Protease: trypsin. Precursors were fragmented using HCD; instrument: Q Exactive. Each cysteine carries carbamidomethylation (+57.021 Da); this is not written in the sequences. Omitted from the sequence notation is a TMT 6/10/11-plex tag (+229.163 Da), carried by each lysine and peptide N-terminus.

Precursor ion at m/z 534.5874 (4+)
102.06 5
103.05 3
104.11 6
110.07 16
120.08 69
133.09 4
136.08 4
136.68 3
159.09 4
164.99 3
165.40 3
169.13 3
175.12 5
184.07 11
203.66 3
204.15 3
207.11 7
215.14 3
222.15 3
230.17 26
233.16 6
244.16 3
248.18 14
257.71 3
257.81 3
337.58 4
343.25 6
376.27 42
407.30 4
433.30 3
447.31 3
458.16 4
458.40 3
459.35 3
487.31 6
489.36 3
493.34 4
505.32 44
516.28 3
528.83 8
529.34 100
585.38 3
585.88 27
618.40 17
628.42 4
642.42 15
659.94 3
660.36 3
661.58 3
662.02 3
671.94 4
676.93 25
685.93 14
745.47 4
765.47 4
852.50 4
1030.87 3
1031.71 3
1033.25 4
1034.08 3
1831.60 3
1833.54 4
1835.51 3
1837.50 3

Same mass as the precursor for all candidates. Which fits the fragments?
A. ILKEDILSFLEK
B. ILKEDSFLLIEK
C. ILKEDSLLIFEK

It's A: ILKEDILSFLEK.

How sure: confident, 99%
What each peak is: immonium E (102.06), immonium F (120.08), cleaved tag (230.17), y2-H2O 2+ (244.16), b1 (343.25), y1 (376.27), b3 2+ (407.30), y2-H2O (487.31), y2 (505.32), b5 2+ (529.34), b6 2+ (585.88), y3 (618.40), b7 2+ (642.42), b8-H2O 2+ (676.93), b8 2+ (685.93), y4 (765.47), y5 (852.50)